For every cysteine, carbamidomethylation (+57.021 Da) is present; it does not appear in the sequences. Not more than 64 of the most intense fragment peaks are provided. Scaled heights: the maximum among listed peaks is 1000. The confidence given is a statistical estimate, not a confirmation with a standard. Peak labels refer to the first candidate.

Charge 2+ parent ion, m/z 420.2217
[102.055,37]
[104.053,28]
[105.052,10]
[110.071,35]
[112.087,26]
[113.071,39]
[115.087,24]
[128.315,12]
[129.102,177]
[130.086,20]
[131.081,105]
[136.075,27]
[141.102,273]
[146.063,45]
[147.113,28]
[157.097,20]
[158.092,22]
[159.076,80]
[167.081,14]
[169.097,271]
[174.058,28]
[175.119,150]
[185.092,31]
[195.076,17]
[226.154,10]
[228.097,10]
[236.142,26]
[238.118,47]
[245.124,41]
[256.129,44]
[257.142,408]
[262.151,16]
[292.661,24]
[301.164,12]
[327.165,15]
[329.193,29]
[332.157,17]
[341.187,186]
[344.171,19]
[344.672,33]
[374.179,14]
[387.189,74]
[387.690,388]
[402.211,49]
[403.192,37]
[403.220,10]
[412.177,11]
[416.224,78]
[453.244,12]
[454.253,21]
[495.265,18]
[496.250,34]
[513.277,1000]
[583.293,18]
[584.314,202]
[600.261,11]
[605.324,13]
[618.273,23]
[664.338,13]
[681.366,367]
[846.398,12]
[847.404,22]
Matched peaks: 112.087 -> immonium R-NH3, 131.081 -> a2, 141.102 -> int PA-CO, 157.097 -> int SP-CO, 158.092 -> y1-NH3, 159.076 -> b2, 167.081 -> int SP-H2O, 169.097 -> int PA, 175.119 -> y1, 185.092 -> int SP, 238.118 -> b3-H2O, 256.129 -> b3, 257.142 -> y5^2+, 292.661 -> y6^2+, 327.165 -> b4, 329.193 -> y3, 341.187 -> y7^2+, 416.224 -> y4, 495.265 -> y5-H2O, 496.250 -> y5-NH3, 513.277 -> y5, 584.314 -> y6, 664.338 -> y7-NH3, 681.366 -> y7
Best match: ASPAPSGPR, probability 99%
Theoretical neutral mass: 838.4297 Da; Mass error: -1.0 ppm; Explained intensity: 71%; Bonds covered: 6 of 8; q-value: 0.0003; Species: Homo sapiens; Measured neutral mass: 838.429 Da

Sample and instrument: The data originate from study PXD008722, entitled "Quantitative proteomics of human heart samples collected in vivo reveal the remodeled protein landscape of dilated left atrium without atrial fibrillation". Species: Homo sapiens. Tissue homogenized, TCA precipitated, reduced/alkylated, Lys-C/trypsin in-solution digest, C18 SepPak desalting, high-pH reversed-phase prefractionation into 12 fractions; nano-LC C18 1 h gradient, Q Exactive HF, positive ESI, data-dependent Top12 HCD. Sample details: material: right atrium biopsy; clinical group: mitral valve regurgitation; fraction: 8. Digested with trypsin. The fragmentation method was HCD.